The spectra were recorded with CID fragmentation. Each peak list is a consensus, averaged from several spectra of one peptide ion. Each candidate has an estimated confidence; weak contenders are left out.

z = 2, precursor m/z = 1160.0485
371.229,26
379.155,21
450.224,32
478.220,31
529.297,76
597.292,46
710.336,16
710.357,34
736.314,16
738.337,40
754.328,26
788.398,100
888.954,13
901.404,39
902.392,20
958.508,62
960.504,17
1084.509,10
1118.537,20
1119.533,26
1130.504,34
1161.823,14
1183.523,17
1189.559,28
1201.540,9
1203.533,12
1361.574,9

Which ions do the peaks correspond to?
371.229 is y3, 529.297 is y5, 788.398 is y7, 958.508 is y9, 1118.537 is y10, 1189.559 is y11, 379.155 is b3, 478.220 is b4, 754.328 is b6, 901.404 is b7, 1130.504 is b9, 1201.540 is b10, 1361.574 is b11, 736.314 is b6-H2O, 1183.523 is b10-H2O, 450.224 is a4, 902.392 is b7+i, 1119.533 is y10+i

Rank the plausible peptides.
* YNTVFEFTQAC[Carbamidomethyl]GIC[Carbamidomethyl]VGTPVR | confident

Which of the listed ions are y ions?
y3, y5, y7, y9, y10 and y11.

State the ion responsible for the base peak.
That's y7 at m/z 788.398, in other words the last 7 residues (CVGTPVR), charge 1+.

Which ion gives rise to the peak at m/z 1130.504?
Assignment for m/z 1130.504: b9, i.e. the first 9 residues (YNTVFEFTQ), charge 1+.